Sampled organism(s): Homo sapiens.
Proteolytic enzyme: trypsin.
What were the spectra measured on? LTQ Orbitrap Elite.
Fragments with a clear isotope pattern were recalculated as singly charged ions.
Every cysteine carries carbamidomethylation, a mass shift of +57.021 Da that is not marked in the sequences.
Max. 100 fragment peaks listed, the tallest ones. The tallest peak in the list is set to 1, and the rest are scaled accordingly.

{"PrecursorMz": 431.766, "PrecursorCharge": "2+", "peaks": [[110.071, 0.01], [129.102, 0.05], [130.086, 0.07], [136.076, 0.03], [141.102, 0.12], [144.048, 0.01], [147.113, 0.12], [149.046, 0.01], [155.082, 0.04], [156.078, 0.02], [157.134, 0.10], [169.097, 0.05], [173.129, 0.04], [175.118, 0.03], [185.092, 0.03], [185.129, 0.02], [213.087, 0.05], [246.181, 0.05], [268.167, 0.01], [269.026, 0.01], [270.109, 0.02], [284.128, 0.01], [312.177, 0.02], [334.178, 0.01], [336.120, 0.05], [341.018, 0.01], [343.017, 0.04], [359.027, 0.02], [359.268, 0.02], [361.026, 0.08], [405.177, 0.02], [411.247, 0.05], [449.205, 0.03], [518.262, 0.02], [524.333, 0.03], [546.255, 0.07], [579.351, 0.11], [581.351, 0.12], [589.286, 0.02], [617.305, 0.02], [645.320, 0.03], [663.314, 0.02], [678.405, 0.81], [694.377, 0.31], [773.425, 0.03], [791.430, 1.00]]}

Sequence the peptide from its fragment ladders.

The uncharged mass of the precursor at m/z 431.766 (2+) is 861.517 Da.

The y series goes from the C-terminus, and its starting value is water plus a proton (19.018):
y1 175.118: +156.100 = R
y2 312.177: +137.059 = H
y3 411.247: +99.070 = V
y4 524.333: +113.086 = L/I
y5 581.351: +57.018 = G
y6 678.405: +97.054 = P
How far from the last y ion to MH+? 184.12 = a gap that could be A + L/I

Reading, N- to C-terminus: {184.12}PGLVHR (unresolved stretches are given as masses). L stands for leucine or isoleucine, which have the same mass.

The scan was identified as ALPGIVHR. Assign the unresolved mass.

AL accounts for the 184.12 gap (calc. 184.121).
Total: 861.518 Da calculated, 861.517 Da from the precursor.

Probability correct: 99%
Identified fragments: 678.405 y6; 581.351 y5; 157.134 a2; 411.247 y3; 175.118 y1; 524.333 y4; 185.129 b2; 312.177 y2; 268.167 internal LPG; 110.071 H immonium